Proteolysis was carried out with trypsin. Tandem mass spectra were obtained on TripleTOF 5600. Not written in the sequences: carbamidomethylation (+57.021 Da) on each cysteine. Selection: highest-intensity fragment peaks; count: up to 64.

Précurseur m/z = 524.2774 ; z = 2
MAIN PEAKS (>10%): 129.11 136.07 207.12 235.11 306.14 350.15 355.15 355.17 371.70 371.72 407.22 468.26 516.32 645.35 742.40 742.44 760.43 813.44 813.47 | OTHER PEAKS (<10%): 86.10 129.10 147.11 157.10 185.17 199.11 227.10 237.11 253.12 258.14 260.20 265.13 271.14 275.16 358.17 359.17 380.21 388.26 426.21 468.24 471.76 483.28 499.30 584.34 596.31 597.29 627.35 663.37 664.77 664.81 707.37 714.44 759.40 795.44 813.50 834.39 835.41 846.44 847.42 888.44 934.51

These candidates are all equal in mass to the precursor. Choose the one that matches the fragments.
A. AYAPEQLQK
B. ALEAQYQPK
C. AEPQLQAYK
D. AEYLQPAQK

AYAPEQLQK, option A. Totals of matched b and y ions: 9 for A, 0 for B, 1 for C and 0 for D.

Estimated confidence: secure, 99%
Explained peaks: {"86.10": "imm(L/I)", "136.07": "imm(Y)", "207.12": "a2", "227.10": "internal-PE", "235.11": "b2", "258.14": "y2-NH3", "275.16": "y2", "306.14": "b3", "371.70": "y6^2", "388.26": "y3", "407.22": "y7^2", "499.30": "y4-NH3", "516.32": "y4", "627.35": "y5-H2O", "645.35": "y5", "742.40": "y6", "795.44": "y7-H2O", "813.44": "y7"}